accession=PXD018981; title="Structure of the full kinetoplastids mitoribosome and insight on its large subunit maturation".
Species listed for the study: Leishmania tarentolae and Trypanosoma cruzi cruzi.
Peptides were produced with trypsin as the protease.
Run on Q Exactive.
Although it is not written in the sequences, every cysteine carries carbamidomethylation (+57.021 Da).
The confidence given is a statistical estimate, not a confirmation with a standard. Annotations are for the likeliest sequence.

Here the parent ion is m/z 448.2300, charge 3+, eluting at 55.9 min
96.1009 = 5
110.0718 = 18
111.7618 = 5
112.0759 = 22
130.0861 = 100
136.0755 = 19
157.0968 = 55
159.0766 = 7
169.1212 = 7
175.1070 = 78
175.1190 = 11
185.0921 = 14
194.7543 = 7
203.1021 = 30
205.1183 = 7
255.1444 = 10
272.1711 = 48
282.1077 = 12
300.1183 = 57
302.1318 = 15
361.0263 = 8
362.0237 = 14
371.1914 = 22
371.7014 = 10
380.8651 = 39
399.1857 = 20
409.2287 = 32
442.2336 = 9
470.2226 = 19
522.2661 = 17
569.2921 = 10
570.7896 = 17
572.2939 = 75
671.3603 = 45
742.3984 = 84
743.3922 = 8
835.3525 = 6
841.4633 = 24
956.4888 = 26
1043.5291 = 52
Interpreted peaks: 175.12 -> y1 | 272.17 -> y2 | 409.23 -> y3 | 205.12 -> y3++ | 572.29 -> y4 | 671.36 -> y5 | 742.40 -> y6 | 371.70 -> y6++ | 841.46 -> y7 | 956.49 -> y8 | 1043.53 -> y9 | 522.27 -> y9++ | 570.79 -> y10++ | 380.87 -> y10+++ | 203.10 -> b2 | 255.14 -> y2-NH3 | 185.09 -> b2-H2O | 175.11 -> a2 | 282.11 -> int PSD-H2O | 300.12 -> int PSD | 302.13 -> int SDV | 399.19 -> int PSDV | 470.22 -> int PSDVA | 569.29 -> int PSDVAV | 110.07 -> H immonium | 136.08 -> Y immonium
Candidate peptides: {"TTPSDVAVYHPR": "very high, 99%"}
Chemical formula: C59H91N17O19
Calculated mass: 1341.6677 Da
Matched intensity: 74%
Bonds covered: 10 of 11
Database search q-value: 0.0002